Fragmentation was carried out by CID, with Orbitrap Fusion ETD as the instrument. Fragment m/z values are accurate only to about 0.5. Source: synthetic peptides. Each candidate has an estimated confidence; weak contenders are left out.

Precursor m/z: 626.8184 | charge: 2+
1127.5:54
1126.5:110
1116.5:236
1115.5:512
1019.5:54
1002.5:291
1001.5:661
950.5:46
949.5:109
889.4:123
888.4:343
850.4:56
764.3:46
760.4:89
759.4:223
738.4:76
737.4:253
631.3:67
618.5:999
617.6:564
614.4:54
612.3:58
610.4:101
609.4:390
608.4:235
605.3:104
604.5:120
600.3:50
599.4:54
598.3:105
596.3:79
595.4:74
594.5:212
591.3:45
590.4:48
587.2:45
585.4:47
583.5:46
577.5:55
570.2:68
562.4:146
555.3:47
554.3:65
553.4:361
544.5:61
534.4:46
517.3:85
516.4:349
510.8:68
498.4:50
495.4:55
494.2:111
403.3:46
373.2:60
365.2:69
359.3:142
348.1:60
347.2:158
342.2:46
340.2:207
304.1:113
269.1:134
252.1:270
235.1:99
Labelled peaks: 304.1 y(2) +RE | 403.3 y(3) +V | 516.4 y(4) +L | 631.3 y(5) +D | 759.4 y(6) +Q | 888.4 y(7) +E | 1001.5 y(8) +L | 1115.5 y(9) +N | 252.1 b(2) +HN | 365.2 b(3) +L | 494.2 b(4) +E | 737.4 b(6) +QD | 850.4 b(7) +L | 949.5 b(8) +V | 553.4 b(9)^2+ +R | 235.1 b(2)-NH3 | 347.2 b(3)-H2O | 617.6 precursor-H2O^2+ | 517.3 y(4) isotope | 738.4 b(6) isotope | 760.4 y(6) isotope | 889.4 y(7) isotope | 950.5 b(8) isotope | 1002.5 y(8) isotope | 1116.5 y(9) isotope
First choice: HNLEQDLVRE
Match confidence: very high, 99%
Elemental formula: C52H85N17O19
Theoretical neutral mass: 1251.6208 Da
Precursor error: +1.2 ppm
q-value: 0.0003
Measured neutral mass: 1251.622 Da
Order taken from the database: none